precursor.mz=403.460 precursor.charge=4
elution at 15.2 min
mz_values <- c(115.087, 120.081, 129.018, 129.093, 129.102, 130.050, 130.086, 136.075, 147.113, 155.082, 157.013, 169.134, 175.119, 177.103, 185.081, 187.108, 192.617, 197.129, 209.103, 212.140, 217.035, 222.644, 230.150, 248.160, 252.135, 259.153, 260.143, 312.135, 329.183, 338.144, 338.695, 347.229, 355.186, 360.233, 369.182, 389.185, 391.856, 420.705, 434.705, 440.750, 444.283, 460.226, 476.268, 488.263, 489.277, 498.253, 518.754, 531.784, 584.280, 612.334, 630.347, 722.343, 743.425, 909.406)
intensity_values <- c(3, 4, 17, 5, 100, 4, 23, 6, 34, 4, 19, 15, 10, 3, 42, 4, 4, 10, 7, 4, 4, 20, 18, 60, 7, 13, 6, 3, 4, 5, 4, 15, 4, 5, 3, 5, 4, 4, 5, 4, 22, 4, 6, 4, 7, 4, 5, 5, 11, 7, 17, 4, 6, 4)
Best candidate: MKEAAEAHLGEPVTK
How sure: 0.99
From protein: Chaperone protein DnaK (dnaK, P20442); Organism: Caulobacter vibrioides; Order not fixed by the main ion series: M1-K2, A5-E6, G10-E11
Identified fragments: [(147.113, "y1"), (248.160, "y2"), (347.229, "y3"), (444.283, "y4"), (222.644, "y4++"), (630.347, "y6"), (743.425, "y7"), (440.750, "y8++"), (476.268, "y9++"), (260.143, "b2"), (389.185, "b3"), (460.226, "b4"), (434.705, "b8++"), (584.280, "b11++"), (129.102, "y1-H2O"), (130.086, "y1-NH3"), (230.150, "y2-H2O"), (612.334, "y6-H2O"), (531.784, "y10-H2O++"), (169.134, "int(PV-CO)"), (197.129, "int(PV)"), (209.103, "int(AH)"), (329.183, "int(KEA)"), (338.144, "int(EAH)")]

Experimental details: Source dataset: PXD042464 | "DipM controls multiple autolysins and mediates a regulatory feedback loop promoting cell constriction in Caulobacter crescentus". Material from Caulobacter vibrioides was analysed. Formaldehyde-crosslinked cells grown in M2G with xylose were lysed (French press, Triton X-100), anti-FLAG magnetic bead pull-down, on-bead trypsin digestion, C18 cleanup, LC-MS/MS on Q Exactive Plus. Digestion protease: trypsin. Acquisition: HCD on Q Exactive Plus.